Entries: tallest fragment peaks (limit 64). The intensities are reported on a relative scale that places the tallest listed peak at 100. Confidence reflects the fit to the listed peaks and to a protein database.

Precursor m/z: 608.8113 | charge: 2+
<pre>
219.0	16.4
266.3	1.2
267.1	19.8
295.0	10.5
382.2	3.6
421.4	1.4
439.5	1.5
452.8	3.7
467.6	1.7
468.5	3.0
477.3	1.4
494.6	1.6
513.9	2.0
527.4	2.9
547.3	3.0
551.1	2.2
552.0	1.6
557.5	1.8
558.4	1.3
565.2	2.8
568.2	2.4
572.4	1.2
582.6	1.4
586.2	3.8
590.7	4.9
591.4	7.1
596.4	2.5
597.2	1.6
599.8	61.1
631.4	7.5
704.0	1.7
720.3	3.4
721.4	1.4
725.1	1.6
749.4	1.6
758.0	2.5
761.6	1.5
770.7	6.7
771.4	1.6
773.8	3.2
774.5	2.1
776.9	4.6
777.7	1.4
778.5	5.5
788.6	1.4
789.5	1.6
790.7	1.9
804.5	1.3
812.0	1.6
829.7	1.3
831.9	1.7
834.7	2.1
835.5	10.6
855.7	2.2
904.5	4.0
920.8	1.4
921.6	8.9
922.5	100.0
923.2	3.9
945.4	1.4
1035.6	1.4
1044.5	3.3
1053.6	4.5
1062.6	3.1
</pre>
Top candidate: YMSGFYTIVK[Label:13C(6)15N(2)], probability 99%
Modifications: a heavy SILAC label on K10
Formula: C52[13C]6H85N9[15N]2O15S
Theoretical neutral mass: 1215.6089 Da
Precursor error: -0.7 ppm
Source protein: Fructose-bisphosphate aldolase (fba, P67477)
Position in protein: 56-65
Order not shown by the fragments: T7-V9
Peak labels:
468.5 y4
631.4 y5
778.5 y6
835.5 y7
922.5 y8
1053.6 y9
527.4 y9(2+)
295.0 b2
382.2 b3
586.2 b5
1062.6 b9
904.5 y8-H2O
452.8 y8-H2O(2+)
568.2 b5-H2O
1044.5 b9-H2O
267.1 a2
599.8 parent-H2O(2+)

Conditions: Organism of origin: Staphylococcus aureus subsp. aureus str. Newman. For digestion, trypsin was used. The peptide ions were fragmented by CID. Expect fragment mass errors of up to 0.5 m/z.